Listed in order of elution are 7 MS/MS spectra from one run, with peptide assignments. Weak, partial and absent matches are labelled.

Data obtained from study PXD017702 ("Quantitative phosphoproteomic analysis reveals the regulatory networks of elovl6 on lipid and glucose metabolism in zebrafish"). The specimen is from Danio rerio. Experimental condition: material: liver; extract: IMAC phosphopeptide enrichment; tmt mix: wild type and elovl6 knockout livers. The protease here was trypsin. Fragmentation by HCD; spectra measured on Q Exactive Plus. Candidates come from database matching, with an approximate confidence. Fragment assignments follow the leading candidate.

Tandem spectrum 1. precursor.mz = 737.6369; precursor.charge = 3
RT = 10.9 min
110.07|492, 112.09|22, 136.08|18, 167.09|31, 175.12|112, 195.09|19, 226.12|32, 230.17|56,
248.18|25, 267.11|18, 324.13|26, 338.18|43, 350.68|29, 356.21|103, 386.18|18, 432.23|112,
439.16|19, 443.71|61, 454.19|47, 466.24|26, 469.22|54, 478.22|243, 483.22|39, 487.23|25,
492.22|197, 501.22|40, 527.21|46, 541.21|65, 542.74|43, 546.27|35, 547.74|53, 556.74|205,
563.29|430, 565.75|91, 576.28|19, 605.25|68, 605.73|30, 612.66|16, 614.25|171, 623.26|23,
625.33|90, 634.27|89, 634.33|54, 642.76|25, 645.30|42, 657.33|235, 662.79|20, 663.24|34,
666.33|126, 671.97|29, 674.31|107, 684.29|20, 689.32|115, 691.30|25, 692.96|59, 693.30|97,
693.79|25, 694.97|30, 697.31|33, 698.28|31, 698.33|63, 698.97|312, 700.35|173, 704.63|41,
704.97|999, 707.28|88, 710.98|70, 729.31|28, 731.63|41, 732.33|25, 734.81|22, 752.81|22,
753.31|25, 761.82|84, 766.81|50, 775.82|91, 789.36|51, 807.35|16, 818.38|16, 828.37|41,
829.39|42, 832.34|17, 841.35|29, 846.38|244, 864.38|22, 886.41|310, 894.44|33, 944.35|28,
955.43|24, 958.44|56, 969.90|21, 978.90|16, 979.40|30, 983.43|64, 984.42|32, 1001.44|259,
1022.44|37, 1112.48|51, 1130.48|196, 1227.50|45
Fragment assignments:
175.12: y1 +R
338.18: y2 +Y
466.24: y3 +Q
563.29: y4 +P
700.35: y5 +H
350.68: y5++
829.39: y6 +E
886.41: y7 +G
443.71: y7++
1001.44: y8 +N(+0.98)
501.22: y8++
1130.48: y9 +E
565.75: y9++
634.27: y10++ +H
662.79: y11++ +G
691.30: y12++ +G
734.81: y13++ +S
432.23: b2 +(+229.16)-SD
576.28: b4 +SG
944.35: b8
541.21: b9++ +H
605.73: b10++ +E
663.24: b11++ +N(+0.98)
546.27: y4-NH3
841.35: y16-H3PO4++
645.30: b5-H3PO4
732.33: b6-H3PO4
789.36: b7-H3PO4
846.38: b8-H3PO4
983.43: b9-H3PO4
492.22: b9-H3PO4++
1112.48: b10-H3PO4
556.74: b10-H3PO4++
1227.50: b11-H3PO4
614.25: b11-H3PO4++
642.76: b12-H3PO4++
707.28: b13-H3PO4++
775.82: b14-H3PO4++
969.90: b17-H3PO4++
704.97: parent-H3PO4+++
731.63: parent-H2O+++
167.09: int(GH-CO)
195.09: int(GH)
226.12: int(PQ)
267.11: int(HE)
324.13: int(GHE)
439.16: int(GHEN(+0.98))
110.07: Imm-H
112.09: Imm-R-NH3
136.08: Imm-Y
230.17: tag ion
First choice: (+229.16)-SDSGS(+79.97)SGGHEN(+0.98)GEHPQYR
ID confidence: 90%

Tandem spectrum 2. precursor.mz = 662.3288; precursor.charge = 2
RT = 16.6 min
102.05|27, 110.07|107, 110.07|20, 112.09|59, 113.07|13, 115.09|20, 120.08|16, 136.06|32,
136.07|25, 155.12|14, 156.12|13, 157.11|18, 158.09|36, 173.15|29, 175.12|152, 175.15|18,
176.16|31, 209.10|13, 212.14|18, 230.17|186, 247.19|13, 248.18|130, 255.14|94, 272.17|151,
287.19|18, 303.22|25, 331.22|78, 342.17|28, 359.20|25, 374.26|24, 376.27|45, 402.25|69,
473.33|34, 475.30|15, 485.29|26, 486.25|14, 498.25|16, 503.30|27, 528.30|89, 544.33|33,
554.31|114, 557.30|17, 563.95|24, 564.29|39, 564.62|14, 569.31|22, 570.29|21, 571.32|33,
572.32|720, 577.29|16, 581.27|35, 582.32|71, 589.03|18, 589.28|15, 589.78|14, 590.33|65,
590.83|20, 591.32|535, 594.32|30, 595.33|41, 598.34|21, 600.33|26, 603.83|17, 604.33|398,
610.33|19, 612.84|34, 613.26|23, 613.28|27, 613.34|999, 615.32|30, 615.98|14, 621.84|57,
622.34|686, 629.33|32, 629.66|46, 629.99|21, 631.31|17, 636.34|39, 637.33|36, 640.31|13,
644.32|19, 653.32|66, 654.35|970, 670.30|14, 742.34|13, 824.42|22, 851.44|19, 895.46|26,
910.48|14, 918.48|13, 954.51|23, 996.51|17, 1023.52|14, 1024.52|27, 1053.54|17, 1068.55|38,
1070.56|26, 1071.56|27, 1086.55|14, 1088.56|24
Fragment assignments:
175.12: y1 +R
272.17: y2 +P
359.20: y3 +S
557.30: y5 +PT
654.35: y6 +P
331.22: b1 +(+229.16)-T
402.25: b2 +A
503.30: b3 +T
670.30: b4 +S(+79.97)
157.11: y1-H2O
158.09: y1-NH3
255.14: y2-NH3
342.17: y3-NH3
636.34: y6-H2O
637.33: y6-NH3
824.42: y8-H3PO4
895.46: y9-H3PO4
485.29: b3-H2O
572.32: b4-H3PO4
954.51: b8-H3PO4
303.22: a1
374.26: a2
475.30: a3
613.34: parent-H3PO4++
653.32: parent-H2O++
112.09: Imm-R-NH3
230.17: tag ion
First choice: (+229.16)-TATS(+79.97)PPTSPR
ID confidence: 98%

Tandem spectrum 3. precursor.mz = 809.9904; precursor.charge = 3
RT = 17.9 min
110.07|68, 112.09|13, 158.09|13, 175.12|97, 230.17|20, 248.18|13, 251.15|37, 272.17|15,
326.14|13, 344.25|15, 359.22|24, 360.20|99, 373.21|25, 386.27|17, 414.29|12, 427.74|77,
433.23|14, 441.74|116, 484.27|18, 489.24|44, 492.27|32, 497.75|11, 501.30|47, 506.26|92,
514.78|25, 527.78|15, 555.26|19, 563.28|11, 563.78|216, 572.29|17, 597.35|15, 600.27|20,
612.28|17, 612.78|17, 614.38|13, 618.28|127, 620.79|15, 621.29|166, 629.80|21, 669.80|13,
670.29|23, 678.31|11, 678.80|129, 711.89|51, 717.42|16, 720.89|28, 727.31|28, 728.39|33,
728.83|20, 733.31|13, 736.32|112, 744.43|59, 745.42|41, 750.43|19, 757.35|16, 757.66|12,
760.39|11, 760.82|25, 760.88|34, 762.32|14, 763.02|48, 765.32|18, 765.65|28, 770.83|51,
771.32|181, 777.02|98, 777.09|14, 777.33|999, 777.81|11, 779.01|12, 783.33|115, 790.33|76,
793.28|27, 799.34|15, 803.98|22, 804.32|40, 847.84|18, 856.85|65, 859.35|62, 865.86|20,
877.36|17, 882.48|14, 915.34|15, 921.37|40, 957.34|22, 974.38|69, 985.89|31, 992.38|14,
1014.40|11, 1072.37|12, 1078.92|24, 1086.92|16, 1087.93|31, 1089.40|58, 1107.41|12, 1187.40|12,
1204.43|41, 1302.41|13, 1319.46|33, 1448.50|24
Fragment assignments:
175.12: y1 +R
360.20: y3 +GQ
489.24: y4 +E
618.28: y5 +E
733.31: y6 +D
790.33: y7 +G
957.34: y8 +S(+79.97)
1302.41: y11 +DDD
386.27: b1 +(+229.16)-R
501.30: b2 +D
251.15: b2++
614.38: b3 +L
745.42: b4 +M
373.21: b4++
882.48: b5 +H
441.74: b5++
506.26: b6++ +E
563.78: b7++ +D
621.29: b8++ +D
678.80: b9++ +D
736.32: b10++ +D
158.09: y1-NH3
600.27: y5-H2O
859.35: y8-H3PO4
974.38: y9-H3PO4
1089.40: y10-H3PO4
1204.43: y11-H3PO4
1319.46: y12-H3PO4
1448.50: y13-H3PO4
793.28: y14-H3PO4++
915.34: y16-H3PO4++
484.27: b2-NH3
597.35: b3-NH3
728.39: b4-NH3
433.23: b5-NH3++
497.75: b6-NH3++
555.26: b7-NH3++
612.28: b8-H2O++
612.78: b8-NH3++
669.80: b9-H2O++
670.29: b9-NH3++
727.31: b10-H2O++
770.83: b11-H3PO4++
799.34: b12-H3PO4++
856.85: b13-H3PO4++
921.37: b14-H3PO4++
985.89: b15-H3PO4++
1014.40: b16-H3PO4++
717.42: a4
777.33: parent-H3PO4+++
803.98: parent-H2O+++
804.32: parent-NH3+++
110.07: Imm-H
112.09: Imm-R-NH3
230.17: tag ion
First choice: (+229.16)-RDLMHEDDDDS(+79.97)GDEEGQR
ID confidence: 99%

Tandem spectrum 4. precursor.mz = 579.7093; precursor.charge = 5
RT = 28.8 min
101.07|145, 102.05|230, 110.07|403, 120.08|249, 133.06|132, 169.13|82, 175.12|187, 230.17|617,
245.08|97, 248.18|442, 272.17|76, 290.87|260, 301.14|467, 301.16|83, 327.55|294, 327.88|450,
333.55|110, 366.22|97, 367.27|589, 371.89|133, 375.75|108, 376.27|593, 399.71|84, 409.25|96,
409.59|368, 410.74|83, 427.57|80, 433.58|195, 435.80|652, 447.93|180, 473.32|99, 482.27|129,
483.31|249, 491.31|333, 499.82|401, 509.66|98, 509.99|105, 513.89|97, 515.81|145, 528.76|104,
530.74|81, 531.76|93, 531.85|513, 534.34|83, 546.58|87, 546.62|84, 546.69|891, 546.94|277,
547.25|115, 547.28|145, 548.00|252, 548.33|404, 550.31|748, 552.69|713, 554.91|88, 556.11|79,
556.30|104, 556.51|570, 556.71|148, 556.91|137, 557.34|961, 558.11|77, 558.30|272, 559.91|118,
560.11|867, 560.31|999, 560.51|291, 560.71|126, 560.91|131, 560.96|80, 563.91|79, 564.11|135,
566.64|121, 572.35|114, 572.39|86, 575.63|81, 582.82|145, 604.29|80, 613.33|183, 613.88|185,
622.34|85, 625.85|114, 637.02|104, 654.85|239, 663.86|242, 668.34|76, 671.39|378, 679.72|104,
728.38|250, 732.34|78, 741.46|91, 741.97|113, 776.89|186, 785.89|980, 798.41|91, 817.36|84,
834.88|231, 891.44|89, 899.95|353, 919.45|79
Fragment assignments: no ion series assigned
First choice: none found

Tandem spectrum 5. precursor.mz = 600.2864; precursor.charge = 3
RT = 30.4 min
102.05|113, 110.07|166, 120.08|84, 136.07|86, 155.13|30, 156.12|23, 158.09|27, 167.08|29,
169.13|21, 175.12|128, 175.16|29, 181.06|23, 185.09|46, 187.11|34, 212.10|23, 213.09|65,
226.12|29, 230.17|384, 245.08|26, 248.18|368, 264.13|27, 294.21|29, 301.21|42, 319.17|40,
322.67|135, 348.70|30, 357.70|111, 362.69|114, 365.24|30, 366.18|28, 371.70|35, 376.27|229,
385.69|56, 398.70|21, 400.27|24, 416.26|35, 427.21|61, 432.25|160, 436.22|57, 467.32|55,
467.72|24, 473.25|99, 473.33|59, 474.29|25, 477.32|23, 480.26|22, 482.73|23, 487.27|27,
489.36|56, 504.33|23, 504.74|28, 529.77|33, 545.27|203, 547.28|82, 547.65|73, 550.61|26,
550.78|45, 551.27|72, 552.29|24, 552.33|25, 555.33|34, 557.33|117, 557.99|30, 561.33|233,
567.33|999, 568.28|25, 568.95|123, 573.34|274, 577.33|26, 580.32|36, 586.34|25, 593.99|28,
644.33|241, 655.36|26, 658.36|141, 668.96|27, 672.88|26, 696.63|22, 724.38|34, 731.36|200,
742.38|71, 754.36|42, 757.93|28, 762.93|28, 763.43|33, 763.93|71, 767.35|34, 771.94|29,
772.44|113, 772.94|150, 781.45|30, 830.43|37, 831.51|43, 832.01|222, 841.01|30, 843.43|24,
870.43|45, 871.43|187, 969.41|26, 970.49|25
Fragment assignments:
175.12: y1 +R
432.25: y4 +ASV
547.28: y5 +D
644.33: y6 +P
322.67: y6++
731.36: y7 +S
366.18: y7++
830.43: y8 +V
301.21: b1 +(+229.16)-A
473.25: b3 +GD
586.34: b4 +L
969.41: b7 +S(+79.97)SE
158.09: y1-NH3
655.36: b5-H3PO4
742.38: b6-H3PO4
871.43: b7-H3PO4
970.49: b8-H3PO4
102.05: Imm-E
230.17: tag ion
First choice: (+229.16)-AGDLS(+79.97)SEVSPDASVR
ID confidence: 55%
Also possible: (+229.16)-AGDLSS(+79.97)EVSPDASVR (40%)

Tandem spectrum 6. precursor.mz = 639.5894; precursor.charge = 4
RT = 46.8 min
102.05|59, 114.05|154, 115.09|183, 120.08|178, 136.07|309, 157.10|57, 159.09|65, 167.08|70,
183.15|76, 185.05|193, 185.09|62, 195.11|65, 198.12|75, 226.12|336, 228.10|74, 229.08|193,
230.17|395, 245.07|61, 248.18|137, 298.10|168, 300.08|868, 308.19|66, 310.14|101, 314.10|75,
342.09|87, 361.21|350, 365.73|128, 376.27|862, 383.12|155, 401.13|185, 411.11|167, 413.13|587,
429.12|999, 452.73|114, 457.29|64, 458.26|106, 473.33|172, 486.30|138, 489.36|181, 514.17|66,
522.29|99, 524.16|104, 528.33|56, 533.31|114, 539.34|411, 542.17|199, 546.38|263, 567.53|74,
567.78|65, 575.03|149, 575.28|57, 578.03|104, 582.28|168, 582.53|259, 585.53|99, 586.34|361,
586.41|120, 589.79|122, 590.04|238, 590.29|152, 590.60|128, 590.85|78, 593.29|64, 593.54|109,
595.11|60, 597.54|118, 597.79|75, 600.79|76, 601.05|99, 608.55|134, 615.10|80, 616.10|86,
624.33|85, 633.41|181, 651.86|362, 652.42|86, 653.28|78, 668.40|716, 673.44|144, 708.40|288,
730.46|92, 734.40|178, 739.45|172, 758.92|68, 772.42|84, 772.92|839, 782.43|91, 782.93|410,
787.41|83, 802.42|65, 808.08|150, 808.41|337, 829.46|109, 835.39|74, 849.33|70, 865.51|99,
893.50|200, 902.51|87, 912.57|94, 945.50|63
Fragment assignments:
376.27: y1 +K(+229.16)
489.36: y2 +L
546.38: y3 +G
633.41: y4 +S
730.46: y5 +P
365.73: y5++
361.21: b1 +(+229.16)-M
458.26: b2 +P
668.40: b4 +PL
893.50: b6 +PQ
912.57: y7-H3PO4
734.40: y13-H3PO4++
782.93: y14-H3PO4++
865.51: a6
308.19: int(PPL)
310.14: int(PPN(+0.98))
533.31: int(PPLPQ)
230.17: tag ion
First choice: (+229.16)-MPPLPQPPN(+0.98)SAGQIS(+79.97)PSGLK(+229.16)
ID confidence: 70%
Also possible: (+229.16)-MPPLPQPPNSAGQ(+0.98)IS(+79.97)PSGLK(+229.16) (10%); (+229.16)-MPPLPQPPNSAGQIS(+79.97)PSGLK(+229.16) with an M+1 precursor (10%)

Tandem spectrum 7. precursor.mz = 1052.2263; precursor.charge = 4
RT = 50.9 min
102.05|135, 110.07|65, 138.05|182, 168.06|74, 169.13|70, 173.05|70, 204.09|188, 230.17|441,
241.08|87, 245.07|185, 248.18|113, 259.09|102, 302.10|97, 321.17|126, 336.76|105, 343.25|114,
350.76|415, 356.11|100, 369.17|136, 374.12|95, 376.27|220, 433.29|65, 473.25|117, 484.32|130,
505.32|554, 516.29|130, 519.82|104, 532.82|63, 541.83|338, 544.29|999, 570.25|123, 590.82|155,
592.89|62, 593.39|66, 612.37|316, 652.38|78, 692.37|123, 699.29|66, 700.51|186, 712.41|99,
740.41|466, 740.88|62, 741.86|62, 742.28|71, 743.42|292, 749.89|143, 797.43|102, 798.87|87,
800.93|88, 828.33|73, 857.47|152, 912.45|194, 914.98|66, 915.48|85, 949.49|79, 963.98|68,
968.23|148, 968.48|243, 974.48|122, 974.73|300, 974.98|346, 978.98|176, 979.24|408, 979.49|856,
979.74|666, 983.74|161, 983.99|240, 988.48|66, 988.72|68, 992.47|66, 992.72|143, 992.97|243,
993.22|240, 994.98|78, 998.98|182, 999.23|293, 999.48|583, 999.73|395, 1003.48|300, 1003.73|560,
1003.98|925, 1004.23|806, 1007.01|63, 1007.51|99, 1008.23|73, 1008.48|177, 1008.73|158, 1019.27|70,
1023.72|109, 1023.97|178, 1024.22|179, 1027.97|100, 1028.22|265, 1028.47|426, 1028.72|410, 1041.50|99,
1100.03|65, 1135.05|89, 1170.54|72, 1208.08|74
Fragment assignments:
376.27: y1 +K(+229.16)
652.38: y3 +FE
612.37: y6++ +VDK(+229.16)
743.42: y8++ +FD
800.93: y9++ +D
857.47: y10++ +L
914.98: y11++ +D
343.25: b1 +(+229.16)-L
700.51: b2 +K(+229.16)
350.76: b2++
949.49: y12-H3PO4++
1007.01: y13-H3PO4++
1100.03: y15-H3PO4++
484.32: b5-H3PO4++
102.05: Imm-E
230.17: tag ion
915.48: y11++ isotope
1007.51: y13-H3PO4++ isotope
First choice: (+229.16)-LK(+229.16)PTS(+79.97)NGEDDFS(+79.97)GEDS(+79.97)DLDFDVDK(+229.16)FEK(+229.16)
ID confidence: 60%
Also possible: (+229.16)-LK(+229.16)PT(+79.97)SNGEDDFS(+79.97)GEDS(+79.97)DLDFDVDK(+229.16)FEK(+229.16) (35%)